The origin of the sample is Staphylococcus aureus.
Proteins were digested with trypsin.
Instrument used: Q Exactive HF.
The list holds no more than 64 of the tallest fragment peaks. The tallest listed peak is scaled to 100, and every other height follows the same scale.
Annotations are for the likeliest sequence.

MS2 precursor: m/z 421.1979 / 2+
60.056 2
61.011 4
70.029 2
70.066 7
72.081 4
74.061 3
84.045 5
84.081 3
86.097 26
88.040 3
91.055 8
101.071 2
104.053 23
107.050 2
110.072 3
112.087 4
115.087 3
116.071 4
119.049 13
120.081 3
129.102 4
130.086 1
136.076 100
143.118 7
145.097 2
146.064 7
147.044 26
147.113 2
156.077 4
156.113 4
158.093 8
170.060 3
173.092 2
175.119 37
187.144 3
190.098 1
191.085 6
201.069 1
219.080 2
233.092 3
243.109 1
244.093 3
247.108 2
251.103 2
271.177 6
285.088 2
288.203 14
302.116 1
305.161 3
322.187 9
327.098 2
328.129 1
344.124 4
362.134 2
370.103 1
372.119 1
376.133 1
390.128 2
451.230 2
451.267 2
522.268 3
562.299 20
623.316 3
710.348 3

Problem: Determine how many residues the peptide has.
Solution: A total of 7 residues.

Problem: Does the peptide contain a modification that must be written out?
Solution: The answer is no.

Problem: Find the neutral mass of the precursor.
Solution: Applying (m/z − 1.00728) × 2 yields 840.381 Da.

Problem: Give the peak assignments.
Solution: y1 175.119, Imm-M 104.053, y2 322.187, y1-NH3 158.093, a2 191.085, Imm-E-H2O 84.045, Imm-R-NH3 112.087, y4 522.268, Imm-T 74.061, y2-NH3 305.161, y5 623.316, y6 710.348, Imm-F 120.081, y3 451.230, b2 219.080, b3-H2O 302.116, b2-H2O 201.069

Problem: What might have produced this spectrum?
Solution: MSTAEFR [0.99]

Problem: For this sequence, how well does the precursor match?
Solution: The error is +1.5 ppm relative to the theoretical m/z of 421.1973.

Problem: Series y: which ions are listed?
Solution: y1, y2, y3, y4, y5 and y6.

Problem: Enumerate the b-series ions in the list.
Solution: b2.

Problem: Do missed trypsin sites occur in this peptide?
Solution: Zero.